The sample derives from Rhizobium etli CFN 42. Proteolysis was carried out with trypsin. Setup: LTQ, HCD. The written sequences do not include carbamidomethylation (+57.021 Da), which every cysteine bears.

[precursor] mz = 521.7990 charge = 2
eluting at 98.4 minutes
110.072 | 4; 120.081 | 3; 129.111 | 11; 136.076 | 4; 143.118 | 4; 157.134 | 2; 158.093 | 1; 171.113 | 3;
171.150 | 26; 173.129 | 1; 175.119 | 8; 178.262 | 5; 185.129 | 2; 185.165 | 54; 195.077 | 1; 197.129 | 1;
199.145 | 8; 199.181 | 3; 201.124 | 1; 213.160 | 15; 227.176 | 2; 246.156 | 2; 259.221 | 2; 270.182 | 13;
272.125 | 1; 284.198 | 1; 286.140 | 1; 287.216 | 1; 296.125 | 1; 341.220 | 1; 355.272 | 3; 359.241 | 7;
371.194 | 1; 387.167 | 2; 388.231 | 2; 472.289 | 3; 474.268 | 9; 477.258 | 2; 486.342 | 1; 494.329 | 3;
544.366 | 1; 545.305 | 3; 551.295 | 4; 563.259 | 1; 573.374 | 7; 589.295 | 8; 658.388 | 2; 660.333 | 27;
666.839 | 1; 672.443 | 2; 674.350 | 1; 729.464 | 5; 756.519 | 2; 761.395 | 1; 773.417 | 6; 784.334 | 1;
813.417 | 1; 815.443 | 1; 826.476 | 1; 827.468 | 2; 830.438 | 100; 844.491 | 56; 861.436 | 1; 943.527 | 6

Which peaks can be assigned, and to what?
175.119 y(1) | 246.156 y(2) | 359.241 y(3) | 474.268 y(4) | 589.295 y(5) | 660.333 y(6) | 773.417 y(7) | 830.438 y(8) | 943.527 y(9) | 213.160 b(2) | 270.182 b(3) | 158.093 y(1)-NH3 | 813.417 y(8)-NH3 | 185.165 a(2) | 143.118 int(IG-CO) | 157.134 int(LA-CO) | 171.113 int(IG) | 185.129 int(LA) | 284.198 int(IGL)

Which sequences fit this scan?
VIGLADDIAR
Assignment confidence: 0.99

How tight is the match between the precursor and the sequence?
Calculation gives m/z 521.7982, hence an error of +1.5 ppm.